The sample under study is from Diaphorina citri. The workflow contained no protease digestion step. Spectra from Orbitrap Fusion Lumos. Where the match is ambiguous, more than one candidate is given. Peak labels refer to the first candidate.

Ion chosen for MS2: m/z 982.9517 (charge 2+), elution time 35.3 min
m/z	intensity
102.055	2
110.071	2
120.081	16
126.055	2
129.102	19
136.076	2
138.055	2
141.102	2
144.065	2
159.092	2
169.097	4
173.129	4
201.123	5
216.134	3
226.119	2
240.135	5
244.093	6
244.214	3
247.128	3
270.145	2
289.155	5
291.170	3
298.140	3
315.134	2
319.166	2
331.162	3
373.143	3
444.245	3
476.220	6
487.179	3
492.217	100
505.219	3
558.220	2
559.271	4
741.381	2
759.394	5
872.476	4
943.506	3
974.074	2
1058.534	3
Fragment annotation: {"immonium E": 102.06, "b_2+": 216.13, "y_2+": 247.13, "b_3+": 331.16, "b_4+": 444.25, "b_5+": 559.27, "b_7-H2O+": 741.38, "b_7+": 759.39, "b_8+": 872.48, "b_9+": 943.51, "b_10+": 1058.53}
Peptide matches:
  SKDLDSLLADQNEDSSID, 0.90
PTMs: none
Elemental formula: C79H129N21O37
Mass error: +1.5 ppm
Bond coverage: 9 of 17
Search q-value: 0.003
From protein: Allatostatins (LOC103513243, A0A2U9PG55)
Order taken from the database: S1-K2, S6-L7, Q11-S16, I17-D18